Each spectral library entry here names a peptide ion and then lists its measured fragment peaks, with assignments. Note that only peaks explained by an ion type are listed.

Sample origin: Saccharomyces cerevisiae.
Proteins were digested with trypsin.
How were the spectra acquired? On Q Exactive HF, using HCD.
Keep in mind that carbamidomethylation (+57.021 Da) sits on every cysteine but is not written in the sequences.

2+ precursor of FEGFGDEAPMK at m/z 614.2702
120.081: 100 F immonium
129.102: 8 y1-H2O
130.086: 5 y1-NH3
147.113: 10 y1
177.102: 5 int(GF-CO)
187.072: 2 int(EG)
205.098: 2 int(GF)
249.124: 64 a2
277.118: 30 b2
278.154: 5 y2
302.099: 2 int(GDE)
316.128: 3 b3-H2O
334.140: 16 b3
357.197: 4 y3-H2O
375.206: 59 y3
446.244: 18 y4
557.278: 3 y5-H2O
575.288: 11 y5
690.309: 6 y6
747.335: 28 y7
894.400: 10 y8
951.425: 59 y9
1062.457: 5 y10-H2O
1080.470: 9 y10
Match confidence: very strong

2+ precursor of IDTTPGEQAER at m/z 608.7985
175.120: 10 y1
185.092: 11 int(TT-H2O)
201.124: 9 a2
203.103: 3 int(TT)
229.118: 17 b2
287.135: 3 y2-NH3
312.156: 6 b3-H2O
330.167: 4 b3
393.691: 24 y7(2+)
413.201: 8 b4-H2O
444.217: 3 y8(2+)
503.262: 5 y4
552.252: 7 y10(2+)
689.323: 9 y6
769.351: 4 y7-NH3
786.373: 100 y7
887.414: 10 y8
988.466: 15 y9
1103.490: 14 y10
Match confidence: strong

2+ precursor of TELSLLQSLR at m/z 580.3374
101.071: 12 Q immonium
102.055: 11 E immonium
175.119: 27 y1
203.103: 77 a2
231.097: 100 b2
314.207: 10 int(LSL)
375.239: 12 y3
413.200: 8 b4-H2O
503.294: 25 y4
616.378: 35 y5
729.465: 25 y6
816.495: 70 y7
929.580: 59 y8
Match confidence: very strong

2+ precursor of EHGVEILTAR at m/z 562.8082
102.055: 9 a1
110.072: 100 H immonium
158.092: 7 y1-NH3
175.119: 32 y1
195.088: 10 int(HG)
239.114: 12 a2
249.098: 56 b2-H2O
267.109: 51 b2
286.140: 6 int(GVE)
306.121: 19 b3-H2O
324.129: 17 b3
347.206: 8 y3
405.186: 9 b4-H2O
423.199: 7 b4
460.289: 14 y4
498.286: 32 y9(2+)
534.231: 11 b5-H2O
553.806: 11 p-H2O(2+)
573.370: 20 y5
702.415: 36 y6
801.484: 16 y7
858.505: 90 y8
Match confidence: very strong

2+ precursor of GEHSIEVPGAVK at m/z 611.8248
110.072: 68 H immonium
129.102: 28 y1-H2O
130.087: 20 y1-NH3
147.113: 38 y1
155.081: 7 int(PG)
159.076: 5 a2
201.123: 6 int(SI)
225.098: 15 int(HS)
226.119: 16 int(PGA)
246.181: 21 y2
267.107: 5 int(EH)
306.119: 26 b3-H2O
317.219: 6 y3
324.130: 38 b3
325.187: 21 int(VPGA)
330.166: 7 int(SIE)
383.165: 5 a4
393.151: 14 b4-H2O
411.162: 26 b4
471.293: 100 y5
506.235: 13 b5-H2O
509.788: 25 y10-H2O(2+)
518.793: 45 y10(2+)
524.250: 8 b5
570.360: 19 y6
602.818: 20 p-H2O(2+)
635.276: 6 b6-H2O
653.290: 27 b6
724.361: 7 a7
734.347: 13 b7-H2O
752.357: 42 b7
899.519: 64 y9
906.435: 8 b9
959.451: 5 b10-H2O
977.466: 19 b10
Match confidence: very strong

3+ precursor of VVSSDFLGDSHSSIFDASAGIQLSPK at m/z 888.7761
101.072: 5 Q immonium
110.072: 9 H immonium
120.081: 18 F immonium
129.103: 11 y1-H2O
130.086: 5 y1-NH3
147.113: 12 y1
171.115: 4 int(LG)
171.149: 100 a2
173.129: 6 int(SI-CO)
187.108: 7 int(VS)
199.144: 46 b2
201.124: 7 int(SI)
225.098: 5 int(SH)
226.155: 7 y2-H2O
242.150: 8 int(IQ)
244.166: 34 y2
263.103: 6 int(DF)
272.088: 5 int(SSD-H2O)
286.177: 8 b3
290.099: 9 int(SSD)
299.173: 5 int(GIQ)
329.184: 6 int(QLS)
331.198: 23 y3
437.165: 5 int(SSDF)
444.284: 6 y4
572.333: 11 y5
685.416: 4 y6
742.448: 15 y7
813.487: 8 y8
900.520: 11 y9
958.976: 5 y19(2+)
971.556: 10 y10
1086.589: 8 y11
1233.617: 23 y24(2+)
1433.762: 5 y14
1520.789: 4 y15
Match confidence: very strong